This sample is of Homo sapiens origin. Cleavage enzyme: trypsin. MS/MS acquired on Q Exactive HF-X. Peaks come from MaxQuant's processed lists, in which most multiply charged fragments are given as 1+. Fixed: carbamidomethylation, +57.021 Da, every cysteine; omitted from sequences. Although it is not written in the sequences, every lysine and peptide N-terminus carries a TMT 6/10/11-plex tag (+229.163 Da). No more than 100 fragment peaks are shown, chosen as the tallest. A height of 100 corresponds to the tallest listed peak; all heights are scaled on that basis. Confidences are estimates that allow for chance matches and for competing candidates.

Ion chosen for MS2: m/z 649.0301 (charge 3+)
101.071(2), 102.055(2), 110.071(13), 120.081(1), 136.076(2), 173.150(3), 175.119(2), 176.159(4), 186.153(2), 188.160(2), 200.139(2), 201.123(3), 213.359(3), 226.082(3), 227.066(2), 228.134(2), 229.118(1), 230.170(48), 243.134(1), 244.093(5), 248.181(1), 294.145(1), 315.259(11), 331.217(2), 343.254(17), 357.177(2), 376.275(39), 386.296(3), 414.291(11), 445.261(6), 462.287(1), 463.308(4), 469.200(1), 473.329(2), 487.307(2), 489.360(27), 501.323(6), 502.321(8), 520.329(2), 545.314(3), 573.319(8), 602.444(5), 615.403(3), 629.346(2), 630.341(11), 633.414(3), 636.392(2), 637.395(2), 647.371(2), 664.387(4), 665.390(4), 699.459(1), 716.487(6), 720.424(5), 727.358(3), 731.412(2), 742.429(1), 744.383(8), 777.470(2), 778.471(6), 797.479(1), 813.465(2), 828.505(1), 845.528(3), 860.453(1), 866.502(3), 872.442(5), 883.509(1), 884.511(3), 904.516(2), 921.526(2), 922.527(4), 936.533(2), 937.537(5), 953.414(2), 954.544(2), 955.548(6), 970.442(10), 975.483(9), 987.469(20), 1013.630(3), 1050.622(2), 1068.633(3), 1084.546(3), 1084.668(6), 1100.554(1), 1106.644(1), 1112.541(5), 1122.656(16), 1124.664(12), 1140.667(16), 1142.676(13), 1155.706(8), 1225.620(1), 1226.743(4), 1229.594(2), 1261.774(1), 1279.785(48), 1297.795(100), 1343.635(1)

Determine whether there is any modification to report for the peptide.
No modifications to list.

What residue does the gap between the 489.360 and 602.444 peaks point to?
Between the peaks lies a gap of 113.084, matching leucine or isoleucine (L/I), for which the residue mass is 113.084.

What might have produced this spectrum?
TNQGNQDLENLIK, confident, 99%

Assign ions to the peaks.
Imm-Q 101.071
Imm-E 102.055
whole tag 230.170
b1 331.217
internal-QDL 357.177
y1 376.275
b2 445.261
y2 489.360
b3 573.319
y3 602.444
b4 630.341
y4-NH3 699.459
y4 716.487
b5-NH3 727.358
b5 744.383
y5-NH3 828.505
y5 845.528
b6 872.442
b7-NH3 970.442
b7 987.469
b8 1100.554
b9 1229.594
b10 1343.635